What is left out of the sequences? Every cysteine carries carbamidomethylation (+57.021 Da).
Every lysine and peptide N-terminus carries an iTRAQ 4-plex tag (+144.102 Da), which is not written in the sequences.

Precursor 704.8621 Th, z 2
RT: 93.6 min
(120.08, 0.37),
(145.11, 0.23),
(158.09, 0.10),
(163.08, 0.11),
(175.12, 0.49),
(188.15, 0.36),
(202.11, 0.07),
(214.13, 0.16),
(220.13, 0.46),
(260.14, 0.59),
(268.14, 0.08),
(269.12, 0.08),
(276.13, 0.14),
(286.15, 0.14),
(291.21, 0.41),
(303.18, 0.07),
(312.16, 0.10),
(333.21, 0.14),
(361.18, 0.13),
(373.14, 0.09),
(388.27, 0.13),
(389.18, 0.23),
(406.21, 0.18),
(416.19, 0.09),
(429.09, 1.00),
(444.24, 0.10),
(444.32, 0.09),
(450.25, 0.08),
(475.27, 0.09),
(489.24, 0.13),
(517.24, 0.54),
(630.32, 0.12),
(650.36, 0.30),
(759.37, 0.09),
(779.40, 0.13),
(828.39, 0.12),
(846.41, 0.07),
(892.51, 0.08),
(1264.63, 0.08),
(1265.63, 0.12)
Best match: DEQLESLFQR (almost certain, 99%)
Share of listed intensity explained: 49% | Protein match: Eukaryotic translation initiation factor 2 subunit 1 (EIF2S1, P05198) | Measured neutral mass: 1407.710 Da
What each peak is: Imm-F at 120.08 | cleaved tag at 145.11 | y1-17 at 158.09 | y1 at 175.12 | b1 at 260.14 | internal FQ at 276.13 | y2-17 at 286.15 | y2 at 303.18 | a2 at 361.18 | b2 at 389.18 | y3 at 450.25 | a3 at 489.24 | b3 at 517.24 | b4 at 630.32 | y5 at 650.36 | b5 at 759.37 | y6 at 779.40 | b6-18 at 828.39

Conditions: Sample species: Homo sapiens. Sample details: strain: HCT116; material: cells; extract: IMAC phosphopeptide enrichment; itraq mix: metastatic clone (116, 117) and non-metastatic parent clone (114, 115). The digest was prepared with trypsin. The mass spectrometer used for acquisition was LTQ Orbitrap Velos.